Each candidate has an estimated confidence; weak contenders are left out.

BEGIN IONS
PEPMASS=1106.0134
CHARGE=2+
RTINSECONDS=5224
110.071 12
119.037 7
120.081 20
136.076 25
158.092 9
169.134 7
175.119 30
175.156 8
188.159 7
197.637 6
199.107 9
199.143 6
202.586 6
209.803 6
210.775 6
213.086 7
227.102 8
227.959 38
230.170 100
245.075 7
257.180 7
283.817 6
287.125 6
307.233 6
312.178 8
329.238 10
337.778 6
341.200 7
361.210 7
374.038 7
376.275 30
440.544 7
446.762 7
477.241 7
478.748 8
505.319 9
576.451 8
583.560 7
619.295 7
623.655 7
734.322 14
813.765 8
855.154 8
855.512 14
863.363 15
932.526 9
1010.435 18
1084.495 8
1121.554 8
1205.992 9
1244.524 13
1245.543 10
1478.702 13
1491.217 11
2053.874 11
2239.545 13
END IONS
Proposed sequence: [TMT6plex]-MEEDEFYAIETFGSTGR (0.99)
Chemical formula: C94[13C]4H144N21[15N]O34S
Mass error: +3.7 ppm
Backbone bonds with an ion: 8 of 16
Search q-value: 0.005
Residues whose order the peaks leave open: Y7-A8, I9-F12, G13-G16
Peak assignments:
* 120.081 = imm. F
* 136.076 = imm. Y
* 158.092 = y1-17
* 175.119 = y1
* 230.170 = intact tag
* 361.210 = b1
* 477.241 = y5
* 619.295 = b3
* 734.322 = b4
* 863.363 = b5
* 1010.435 = b6
* 1244.524 = b8

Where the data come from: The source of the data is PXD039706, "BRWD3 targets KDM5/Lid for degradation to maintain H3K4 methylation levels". Species of origin: Drosophila melanogaster. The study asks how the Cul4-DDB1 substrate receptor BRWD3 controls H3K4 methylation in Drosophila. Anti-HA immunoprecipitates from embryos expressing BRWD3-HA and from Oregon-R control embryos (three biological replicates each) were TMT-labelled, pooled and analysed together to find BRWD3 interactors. Sample details: material: embryos; time: 18-24 h after egg laying; extract: anti-HA immunoprecipitation; mixed conditions: BRWD3-HA IP and Oregon-R control IP, 3 replicates each. Proteolysis was carried out with trypsin. Measured on Orbitrap Fusion (HCD).